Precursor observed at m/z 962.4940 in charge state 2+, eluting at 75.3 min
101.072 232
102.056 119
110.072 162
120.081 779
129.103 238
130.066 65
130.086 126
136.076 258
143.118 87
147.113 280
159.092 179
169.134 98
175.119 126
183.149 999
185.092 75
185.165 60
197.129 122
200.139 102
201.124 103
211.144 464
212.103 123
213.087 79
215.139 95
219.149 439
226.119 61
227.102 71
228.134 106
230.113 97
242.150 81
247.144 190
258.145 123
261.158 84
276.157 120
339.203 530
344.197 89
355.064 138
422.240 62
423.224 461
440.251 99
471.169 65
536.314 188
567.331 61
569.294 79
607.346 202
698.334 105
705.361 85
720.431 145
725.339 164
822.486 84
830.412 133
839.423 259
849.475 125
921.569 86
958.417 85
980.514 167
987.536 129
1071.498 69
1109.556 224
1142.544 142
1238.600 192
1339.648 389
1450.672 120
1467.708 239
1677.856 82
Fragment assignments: y_1 147.113; y_2 276.157; y_3 423.224; y_4 536.314; y_5 607.346; y_6 720.431; y_7 849.475; y_8 980.514; y_9 1109.556; y_10 1238.600; y_11 1339.648; y_12 1467.708; y_14 1677.856; y_14²⁺ 839.423; b_2 247.144; b_3 344.197; y_1-H2O 129.103; y_1-NH3 130.086; y_2-H2O 258.145; y_12-NH3 1450.672; b_5-H2O 567.331; a_2 219.149; internal VP-CO 169.134; internal PI-CO 183.149; internal VP 197.129; internal PI 211.144; internal QT-H2O 212.103; internal QT 230.113; internal IQ 242.150; internal IF 261.158; internal PIQ 339.203; internal PIQT 440.251; internal PIQTE 569.294; internal PIQTEE 698.334; immonium Q 101.072; immonium E 102.056; immonium F 120.081
Peptide call: FVPIQTEEMELAIFEK, probability 99%
Elemental formula: C89H138N18O27S
Calculated mass: 1922.9700 Da
Mass error: +1.8 ppm

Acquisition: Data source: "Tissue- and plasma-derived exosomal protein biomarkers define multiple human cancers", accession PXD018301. The study's record names Homo sapiens and Mus musculus. Sample details: strain: 4T1 (breast cancer cell line); material: exosomes from cell culture supernatant; extract: sequential ultracentrifugation, tryptic digest. Peptides were generated by digestion with trypsin. Precursor fragmentation: HCD.